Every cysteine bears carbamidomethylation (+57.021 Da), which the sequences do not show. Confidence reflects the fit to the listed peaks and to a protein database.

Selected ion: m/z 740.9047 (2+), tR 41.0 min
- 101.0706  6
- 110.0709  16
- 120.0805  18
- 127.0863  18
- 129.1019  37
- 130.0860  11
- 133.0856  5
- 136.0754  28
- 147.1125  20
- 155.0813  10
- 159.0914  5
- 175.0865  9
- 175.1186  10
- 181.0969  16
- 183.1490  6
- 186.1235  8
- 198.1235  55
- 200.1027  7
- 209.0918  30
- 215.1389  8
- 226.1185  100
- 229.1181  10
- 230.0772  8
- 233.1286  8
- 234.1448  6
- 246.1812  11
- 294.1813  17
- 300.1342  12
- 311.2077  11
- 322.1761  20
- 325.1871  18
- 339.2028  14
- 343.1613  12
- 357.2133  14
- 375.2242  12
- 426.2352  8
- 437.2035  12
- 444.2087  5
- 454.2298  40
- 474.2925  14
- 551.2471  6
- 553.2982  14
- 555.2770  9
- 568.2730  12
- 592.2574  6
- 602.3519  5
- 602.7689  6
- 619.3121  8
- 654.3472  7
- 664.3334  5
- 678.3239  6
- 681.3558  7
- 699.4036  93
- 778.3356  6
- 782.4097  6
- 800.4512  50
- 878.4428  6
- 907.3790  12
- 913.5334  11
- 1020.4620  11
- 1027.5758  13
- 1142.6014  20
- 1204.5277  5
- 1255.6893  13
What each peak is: 147.1125 y1 | 246.1812 y2 | 375.2242 y3 | 474.2925 y4 | 602.3519 y5 | 699.4036 y6 | 800.4512 y7 | 913.5334 y8 | 1027.5758 y9 | 1142.6014 y10 | 1255.6893 y11 | 155.0813 b1 | 226.1185 b2 | 339.2028 b3 | 454.2298 b4 | 568.2730 b5 | 681.3558 b6 | 782.4097 b7 | 129.1019 y1-H2O | 130.0860 y1-NH3 | 357.2133 y3-H2O | 209.0918 b2-NH3 | 322.1761 b3-NH3 | 437.2035 b4-NH3 | 551.2471 b5-NH3 | 664.3334 b6-NH3 | 127.0863 a1 | 198.1235 a2 | 311.2077 a3 | 426.2352 a4 | 215.1389 internal IT | 229.1181 internal LD | 230.0772 internal DN | 325.1871 internal PQV | 343.1613 internal LDN | 444.2087 internal DNIT | 553.2982 internal PQVEV | 101.0706 imm(Q)
First choice: [+26.0157]-QALDNITPQVEVK
Confidence in the match: fairly confident, 85%
Other possibilities: -
Precursor error: +1.0 ppm; Cleavages seen: 12 of 12; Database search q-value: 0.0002; Order not shown by the fragments: none

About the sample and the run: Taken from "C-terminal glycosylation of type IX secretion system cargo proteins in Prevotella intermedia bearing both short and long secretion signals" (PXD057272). The sample material stems from Prevotella intermedia ATCC 25611 = DSM 20706. Anaerobic culture 24 h; membrane, vesicle and culture fluid fractions; partial TFMS deglycosylation; SDS-PAGE into 12 gel segments, in-gel trypsin digestion; nanoLC-MS/MS on Orbitrap Fusion Lumos with FAIMS (-25/-45 V), HCD and targeted CID. Sample details: strain: ATCC 25611; medium: brain-heart infusion and tryptic soy broth with hemin, vitamin K and cysteine; time: 24 h growth. The proteins had been digested by trypsin. Analysis was carried out on Orbitrap Fusion Lumos.